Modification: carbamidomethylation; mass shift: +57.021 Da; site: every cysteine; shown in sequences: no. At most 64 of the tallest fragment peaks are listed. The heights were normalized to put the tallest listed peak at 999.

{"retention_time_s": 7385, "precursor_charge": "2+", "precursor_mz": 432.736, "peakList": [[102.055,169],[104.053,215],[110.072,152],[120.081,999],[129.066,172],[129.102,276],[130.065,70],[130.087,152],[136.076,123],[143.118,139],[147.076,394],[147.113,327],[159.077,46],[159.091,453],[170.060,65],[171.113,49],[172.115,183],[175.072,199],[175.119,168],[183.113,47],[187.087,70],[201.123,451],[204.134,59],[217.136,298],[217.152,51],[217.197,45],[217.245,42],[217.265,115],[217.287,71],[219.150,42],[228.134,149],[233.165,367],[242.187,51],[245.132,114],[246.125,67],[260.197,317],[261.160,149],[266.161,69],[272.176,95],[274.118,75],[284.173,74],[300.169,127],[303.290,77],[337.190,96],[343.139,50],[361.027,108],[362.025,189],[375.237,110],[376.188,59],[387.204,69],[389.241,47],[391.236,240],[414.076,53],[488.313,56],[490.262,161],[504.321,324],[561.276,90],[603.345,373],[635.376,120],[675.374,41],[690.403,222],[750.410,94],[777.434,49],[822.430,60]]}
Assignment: SSWLMLK
Confidence: very strong
Other possibilities: none
Mods: none; Theoretical neutral mass: 863.4575 Da; Share of listed intensity explained: 34%; Bond coverage: 6 of 6; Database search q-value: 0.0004; Organism: Homo sapiens; Precursor neutral mass: 863.457 Da; Residues the ladder does not order: none
Identified fragments: {"immonium M": 104.053, "y1-H2O": 129.102, "y1-NH3": 130.087, "a2": 147.076, "y1": 147.113, "immonium W": 159.091, "b2": 175.072, "y2-H2O": 242.187, "y2": 260.197, "y5-NH3(2+)": 337.190, "b3-H2O": 343.139, "internal SWL": 387.204, "y3": 391.236, "y4": 504.321, "y5": 690.403, "y6": 777.434}

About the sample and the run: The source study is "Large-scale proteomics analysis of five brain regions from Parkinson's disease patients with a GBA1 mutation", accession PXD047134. Origin (species): Homo sapiens. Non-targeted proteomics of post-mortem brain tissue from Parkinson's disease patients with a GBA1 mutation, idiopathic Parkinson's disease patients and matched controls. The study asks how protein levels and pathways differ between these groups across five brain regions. Recorded for this sample: material: brain tissue; clinical group: control. Digest: trypsin. Recorded with HCD fragmentation (instrument: Q Exactive HF).